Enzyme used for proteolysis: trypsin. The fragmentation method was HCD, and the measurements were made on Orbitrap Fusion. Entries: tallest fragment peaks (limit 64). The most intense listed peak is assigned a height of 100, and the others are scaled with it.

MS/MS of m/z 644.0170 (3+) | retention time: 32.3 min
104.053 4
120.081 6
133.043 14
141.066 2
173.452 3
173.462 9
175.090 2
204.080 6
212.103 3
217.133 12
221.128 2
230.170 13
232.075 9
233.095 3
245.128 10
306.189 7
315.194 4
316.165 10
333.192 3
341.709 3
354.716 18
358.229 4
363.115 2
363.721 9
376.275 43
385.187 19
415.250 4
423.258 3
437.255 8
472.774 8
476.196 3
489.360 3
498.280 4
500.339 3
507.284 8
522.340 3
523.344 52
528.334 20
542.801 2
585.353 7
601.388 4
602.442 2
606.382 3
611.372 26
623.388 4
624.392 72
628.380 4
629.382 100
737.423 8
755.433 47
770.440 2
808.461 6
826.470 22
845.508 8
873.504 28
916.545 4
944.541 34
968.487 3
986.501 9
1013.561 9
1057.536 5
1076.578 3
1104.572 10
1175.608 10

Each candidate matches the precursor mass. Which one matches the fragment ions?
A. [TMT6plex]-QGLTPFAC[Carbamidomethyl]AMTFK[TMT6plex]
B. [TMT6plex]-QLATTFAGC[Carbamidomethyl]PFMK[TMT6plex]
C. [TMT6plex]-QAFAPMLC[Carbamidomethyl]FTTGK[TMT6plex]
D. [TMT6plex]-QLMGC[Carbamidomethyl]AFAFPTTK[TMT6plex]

Choose A, [TMT6plex]-QGLTPFAC[Carbamidomethyl]AMTFK[TMT6plex]. A count of matched b and y ions gives 15 for A, 3 for B, 2 for C and 2 for D.

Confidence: very high, 99%
Ion assignments: 104.05 immonium M; 120.08 immonium F; 133.04 immonium C(cam); 204.08 internal AC[Carbamidomethyl]-CO; 217.13 internal PF-CO; 230.17 intact tag; 232.08 internal AC[Carbamidomethyl]; 233.10 internal MT; 245.13 internal PF; 316.17 internal PFA; 358.23 b1; 363.12 internal C[Carbamidomethyl]AM; 376.28 y1; 415.25 b2; 476.20 internal PFAC[Carbamidomethyl]; 500.34 a3; 523.34 y2; 528.33 b3; 601.39 a4; 606.38 y3-H2O; 611.37 b4-H2O; 624.39 y3; 629.38 b4; 737.42 y4-H2O; 755.43 y4; 808.46 y5-H2O; 826.47 y5; 845.51 a6; 873.50 b6; 916.55 a7; 944.54 b7; 968.49 y6-H2O; 986.50 y6; 1057.54 y7; 1076.58 a8; 1104.57 b8; 1175.61 b9